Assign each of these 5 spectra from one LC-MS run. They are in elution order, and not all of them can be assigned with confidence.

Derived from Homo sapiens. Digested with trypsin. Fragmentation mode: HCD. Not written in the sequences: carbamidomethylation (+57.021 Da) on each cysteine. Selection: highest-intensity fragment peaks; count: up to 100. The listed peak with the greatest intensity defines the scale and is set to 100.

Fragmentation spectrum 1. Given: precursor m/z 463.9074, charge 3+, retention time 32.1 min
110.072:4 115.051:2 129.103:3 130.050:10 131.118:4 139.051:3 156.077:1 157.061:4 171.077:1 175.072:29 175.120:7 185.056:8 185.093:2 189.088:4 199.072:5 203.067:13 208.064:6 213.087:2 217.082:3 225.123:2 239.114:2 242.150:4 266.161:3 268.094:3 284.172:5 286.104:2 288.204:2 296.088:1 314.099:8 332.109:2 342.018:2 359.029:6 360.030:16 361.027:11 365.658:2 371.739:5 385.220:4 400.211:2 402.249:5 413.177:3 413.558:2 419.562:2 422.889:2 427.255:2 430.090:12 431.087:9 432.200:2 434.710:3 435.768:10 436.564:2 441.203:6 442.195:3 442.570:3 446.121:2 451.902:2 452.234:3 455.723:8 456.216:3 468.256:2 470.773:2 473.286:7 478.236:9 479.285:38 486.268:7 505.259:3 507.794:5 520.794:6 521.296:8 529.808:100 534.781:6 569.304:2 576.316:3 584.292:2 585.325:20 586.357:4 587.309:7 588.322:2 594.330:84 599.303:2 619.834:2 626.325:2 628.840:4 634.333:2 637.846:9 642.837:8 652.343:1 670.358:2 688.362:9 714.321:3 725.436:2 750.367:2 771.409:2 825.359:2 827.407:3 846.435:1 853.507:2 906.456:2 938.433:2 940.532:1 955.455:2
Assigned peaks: y1+ +R at 175.120, y2+ +L at 288.204, y3+ +N at 402.249, y4+ +A at 473.286, y6++ +RL at 371.739, y7++ +Q at 435.768, y8++ +S at 479.285, y9++ +T at 529.808, y10++ +E at 594.330, y11++ +S at 637.846, b2+ +DS at 203.067, b3+ +E at 332.109, y3-NH3+ at 385.220, y7-NH3+ at 853.507, y7-NH3++ at 427.255, y8-NH3+ at 940.532, y8-NH3++ at 470.773, y9-NH3++ at 521.296, y10-H2O++ at 585.325, y11-H2O++ at 628.840, b2-H2O+ at 185.056, b3-H2O+ at 314.099, b11-H2O++ at 599.303, a2+ at 175.072, internal TS-H2O at 171.077, internal TS at 189.088, internal SE-H2O at 199.072, internal SE at 217.082
Call: DSETSQRLANLR
ID confidence: very high, 99%
Competing matches: nothing close
Formula: C55H96N20O22 | Calculated mass: 1388.7008 Da | Precursor error: -0.3 ppm | Share of listed intensity explained: 58% | Bonds covered: 10 of 11

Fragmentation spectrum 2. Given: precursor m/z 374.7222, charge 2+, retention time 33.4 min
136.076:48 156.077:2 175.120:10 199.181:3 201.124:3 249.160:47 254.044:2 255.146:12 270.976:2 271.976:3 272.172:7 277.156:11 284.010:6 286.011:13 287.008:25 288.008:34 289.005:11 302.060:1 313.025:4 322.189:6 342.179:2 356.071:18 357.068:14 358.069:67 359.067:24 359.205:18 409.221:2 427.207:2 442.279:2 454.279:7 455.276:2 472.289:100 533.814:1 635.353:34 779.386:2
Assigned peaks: y1+ +R at 175.120, y2+ +P at 272.172, y3+ +S at 359.205, y4+ +L at 472.289, y5+ +Y at 635.353, b2+ +LY at 277.156, y2-NH3+ at 255.146, y3-NH3+ at 342.179, y4-H2O+ at 454.279, a2+ at 249.160, internal LS at 201.124, immonium Y at 136.076
Call: LYLSPR
ID confidence: moderate, 80%
Competing matches: LYISPR [very low, 15%]

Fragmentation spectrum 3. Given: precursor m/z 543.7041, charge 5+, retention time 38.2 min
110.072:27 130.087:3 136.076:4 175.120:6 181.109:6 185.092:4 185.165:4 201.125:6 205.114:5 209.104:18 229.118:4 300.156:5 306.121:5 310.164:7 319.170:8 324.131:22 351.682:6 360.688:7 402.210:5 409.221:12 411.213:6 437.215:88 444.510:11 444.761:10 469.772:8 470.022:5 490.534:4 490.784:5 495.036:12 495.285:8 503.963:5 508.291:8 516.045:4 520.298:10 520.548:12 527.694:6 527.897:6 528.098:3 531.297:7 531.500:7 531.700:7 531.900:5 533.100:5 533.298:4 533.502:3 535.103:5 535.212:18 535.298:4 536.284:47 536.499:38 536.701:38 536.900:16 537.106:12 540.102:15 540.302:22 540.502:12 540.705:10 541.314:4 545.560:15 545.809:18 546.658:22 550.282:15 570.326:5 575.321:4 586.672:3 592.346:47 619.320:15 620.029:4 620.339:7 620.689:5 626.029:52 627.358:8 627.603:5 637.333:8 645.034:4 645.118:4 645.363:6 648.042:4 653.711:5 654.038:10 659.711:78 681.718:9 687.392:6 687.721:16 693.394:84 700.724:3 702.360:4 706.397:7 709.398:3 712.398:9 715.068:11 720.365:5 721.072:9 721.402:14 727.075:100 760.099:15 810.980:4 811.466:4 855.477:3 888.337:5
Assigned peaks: y1+ +R at 175.120, y7+ at 855.477, y10++ +GAR at 570.326, y13+++ +TLR at 503.963, y14+++ +K at 546.658, y15+++ +H at 592.346, y16+++ +T at 626.029, y17+++ +T at 659.711, y18+++ +T at 693.394, y19+++ +T at 727.075, y20+++ +V at 760.099, b2+ +HA at 209.104, b3+ +D at 324.131, b4+ +I at 437.215, b5+ +V at 536.284, b6+ +T at 637.333, b6++ at 319.170, b20+++ at 706.397, y9-NH3++ at 533.298, y14-NH3++ at 810.980, b3-H2O+ at 306.121, b6-H2O+ at 619.320, b6-H2O++ at 310.164, b7-H2O+ at 720.365, b7-H2O++ at 360.688, b8-H2O++ at 411.213, a2+ at 181.109, a4+ at 409.221, a5+ at 508.291, precursor-H2O^5 at 540.102, precursor-NH3^5 at 540.302, internal VT at 201.125, internal DI at 229.118, internal ADI at 300.156, immonium H at 110.072, immonium Y at 136.076, precursor-NH3^5 isotope at 540.502, precursor-NH3^5 2nd isotope at 540.705
Call: HADIVTTTTHKTLRGARSGLIFYR
ID confidence: very high, 99%
Competing matches: nothing close
Formula: C120H196N38O34 | Calculated mass: 2713.4776 Da | Precursor error: +2.4 ppm | Share of listed intensity explained: 61% | Bonds covered: 14 of 23

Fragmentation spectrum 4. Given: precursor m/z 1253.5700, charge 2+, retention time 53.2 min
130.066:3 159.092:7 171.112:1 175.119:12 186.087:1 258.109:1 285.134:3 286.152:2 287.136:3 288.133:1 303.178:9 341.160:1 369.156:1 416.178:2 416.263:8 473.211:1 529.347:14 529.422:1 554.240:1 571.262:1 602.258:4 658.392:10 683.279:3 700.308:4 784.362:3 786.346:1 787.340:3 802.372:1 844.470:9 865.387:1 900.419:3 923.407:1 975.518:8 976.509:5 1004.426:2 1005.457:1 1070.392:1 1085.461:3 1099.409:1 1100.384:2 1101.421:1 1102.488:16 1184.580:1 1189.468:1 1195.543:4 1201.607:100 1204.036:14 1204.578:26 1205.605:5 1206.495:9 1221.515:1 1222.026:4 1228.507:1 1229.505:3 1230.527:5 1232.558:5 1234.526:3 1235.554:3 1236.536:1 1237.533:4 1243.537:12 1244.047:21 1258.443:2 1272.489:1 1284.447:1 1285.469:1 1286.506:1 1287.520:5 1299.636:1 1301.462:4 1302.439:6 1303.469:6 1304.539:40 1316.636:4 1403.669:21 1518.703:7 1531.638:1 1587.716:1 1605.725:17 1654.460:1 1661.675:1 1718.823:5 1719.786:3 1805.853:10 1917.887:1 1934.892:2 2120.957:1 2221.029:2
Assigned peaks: y1+ +R at 175.119, y2+ +Q at 303.178, y3+ +L at 416.263, y4+ +L at 529.347, y5+ +E at 658.392, y6+ +W at 844.470, y7+ +M at 975.518, y9+ +PE at 1201.607, y10+ +D at 1316.636, y11+ +S at 1403.669, y12+ +D at 1518.703, y13+ +S at 1605.725, y14+ +L at 1718.823, y15+ +S at 1805.853, y16+ +E at 1934.892, y19+ +TGQ at 2221.029, b14+ at 1531.638, y2-NH3+ at 286.152, y9-NH3+ at 1184.580, y13-H2O+ at 1587.716, y19-NH3++ at 1102.488, y20-NH3++ at 1195.543, b3-H2O+ at 369.156, b5-H2O+ at 554.240, b6-H2O+ at 683.279, b10-H2O+ at 1085.461, b12-H2O+ at 1287.520, internal GQ at 186.087, internal QE at 258.109, internal TGQ at 287.136, internal WT at 288.133, internal TGQE at 416.178, immonium W at 159.092
Call: [Acetyl]-GWTGQESLSDSDPEMWELLQR
ID confidence: very high, 99%
Competing matches: nothing close
Formula: C108H160N28O39S | Calculated mass: 2505.1118 Da | Precursor error: +5.4 ppm | Share of listed intensity explained: 55% | Bonds covered: 16 of 20

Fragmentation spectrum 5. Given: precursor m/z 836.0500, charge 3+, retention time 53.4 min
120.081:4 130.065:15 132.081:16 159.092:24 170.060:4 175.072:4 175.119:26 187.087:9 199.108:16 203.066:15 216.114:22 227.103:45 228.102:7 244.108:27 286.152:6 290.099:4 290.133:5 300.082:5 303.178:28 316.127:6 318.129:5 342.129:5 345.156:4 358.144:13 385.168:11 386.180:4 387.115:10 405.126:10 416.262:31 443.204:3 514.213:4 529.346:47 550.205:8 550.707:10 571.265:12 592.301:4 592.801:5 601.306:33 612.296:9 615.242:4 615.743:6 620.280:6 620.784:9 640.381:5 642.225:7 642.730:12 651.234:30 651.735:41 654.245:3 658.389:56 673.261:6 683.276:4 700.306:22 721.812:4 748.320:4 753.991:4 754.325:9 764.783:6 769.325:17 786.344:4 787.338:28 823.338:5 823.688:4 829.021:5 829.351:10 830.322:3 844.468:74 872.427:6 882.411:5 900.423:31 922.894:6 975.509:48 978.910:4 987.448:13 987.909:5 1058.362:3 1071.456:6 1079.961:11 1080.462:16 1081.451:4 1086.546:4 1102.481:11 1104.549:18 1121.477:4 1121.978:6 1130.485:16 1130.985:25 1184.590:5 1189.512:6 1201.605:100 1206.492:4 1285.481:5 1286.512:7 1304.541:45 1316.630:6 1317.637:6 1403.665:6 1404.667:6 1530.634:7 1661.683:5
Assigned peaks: y1+ +R at 175.119, y2+ +Q at 303.178, y3+ +L at 416.262, y4+ +L at 529.346, y5+ +E at 658.389, y6+ +W at 844.468, y7+ +M at 975.509, y8+ +E at 1104.549, y9+ +P at 1201.605, y9++ at 601.306, y10+ +D at 1316.630, y11+ +S at 1403.665, y2-NH3+ at 286.152, y5-H2O+ at 640.381, y8-H2O+ at 1086.546, y9-H2O++ at 592.301, b6-H2O+ at 683.276, internal SD-CO at 175.072, internal PE-CO at 199.108, internal SD at 203.066, internal PE at 227.103, internal SDS at 290.099, internal MW-CO at 290.133, internal WE at 316.127, internal MW at 318.129, internal DPE at 342.129, internal WTG at 345.156, internal PEM at 358.144, internal SDSD at 405.126, internal PEMWE at 673.261, immonium W at 159.092, y9-H2O++ isotope at 592.801, y10+ isotope at 1317.637, y11+ isotope at 1404.667
Call: [Acetyl]-GWTGQESLSDSDPEMWELLQR
ID confidence: very high, 99%
Competing matches: nothing close
Formula: C108H160N28O39S | Calculated mass: 2505.1118 Da | Precursor error: +6.5 ppm | Share of listed intensity explained: 50% | Bonds covered: 11 of 20